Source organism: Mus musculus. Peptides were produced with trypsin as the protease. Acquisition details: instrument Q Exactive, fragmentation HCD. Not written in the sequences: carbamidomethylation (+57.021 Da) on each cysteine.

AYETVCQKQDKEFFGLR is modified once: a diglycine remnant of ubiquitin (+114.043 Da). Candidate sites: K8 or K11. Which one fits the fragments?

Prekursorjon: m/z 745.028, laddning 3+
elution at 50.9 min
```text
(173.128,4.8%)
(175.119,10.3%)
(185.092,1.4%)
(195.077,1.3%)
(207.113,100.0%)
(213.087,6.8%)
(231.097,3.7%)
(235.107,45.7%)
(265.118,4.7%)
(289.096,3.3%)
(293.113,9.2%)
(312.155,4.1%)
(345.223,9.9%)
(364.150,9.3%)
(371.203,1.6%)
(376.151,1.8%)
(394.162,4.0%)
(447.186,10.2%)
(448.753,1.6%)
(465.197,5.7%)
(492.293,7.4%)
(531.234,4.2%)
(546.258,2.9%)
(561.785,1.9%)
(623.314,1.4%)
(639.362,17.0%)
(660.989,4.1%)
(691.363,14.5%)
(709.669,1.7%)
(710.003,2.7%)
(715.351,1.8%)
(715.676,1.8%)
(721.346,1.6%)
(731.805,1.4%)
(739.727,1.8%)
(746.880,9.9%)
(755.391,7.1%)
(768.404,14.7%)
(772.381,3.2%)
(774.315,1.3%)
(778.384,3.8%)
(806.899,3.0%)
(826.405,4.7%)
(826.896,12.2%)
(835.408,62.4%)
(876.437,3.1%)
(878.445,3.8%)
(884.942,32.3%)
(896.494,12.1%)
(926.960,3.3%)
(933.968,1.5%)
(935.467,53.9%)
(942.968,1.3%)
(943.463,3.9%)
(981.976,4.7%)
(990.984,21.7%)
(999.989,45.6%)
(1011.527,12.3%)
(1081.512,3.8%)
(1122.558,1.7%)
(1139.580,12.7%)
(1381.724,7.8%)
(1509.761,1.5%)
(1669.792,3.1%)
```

Compatible with y7 at 896.494, y8 at 1011.527 and y9 at 1139.580: K8. Not compatible: K11. Site: K8. Peptide: AYETVCQK(+114.04)QDKEFFGLR.

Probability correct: 0.99
Assigned peaks: 175.119 y1 +R, 345.223 y3 +GL, 492.293 y4 +F, 639.362 y5 +F, 768.404 y6 +E, 896.494 y7 +K, 448.753 y7++, 1011.527 y8 +D, 1139.580 y9 +Q, 1381.724 y10 +K(+114.04), 691.363 y10++, 1509.761 y11 +Q, 755.391 y11++, 1669.792 y12 +C, 835.408 y12++, 884.942 y13++ +V, 935.467 y14++ +T, 999.989 y15++ +E, 1081.512 y16++ +Y, 721.346 y16+++, 235.107 b2 +AY, 364.150 b3 +E, 465.197 b4 +T, 1122.558 y9-NH3, 561.785 y9-NH3++, 746.880 y11-NH3++, 826.405 y12-H2O++, 826.896 y12-NH3++, 876.437 y13-NH3++, 926.960 y14-NH3++, 990.984 y15-H2O++, 447.186 b4-H2O, 546.258 b5-H2O, 207.113 a2, 213.087 internal ET-H2O, 231.097 internal ET, 265.118 internal YE-CO, 289.096 internal CQ, 293.113 internal YE, 371.203 internal QK(+114.04), 376.151 internal YET-H2O, 394.162 internal YET, 531.234 internal CQK(+114.04)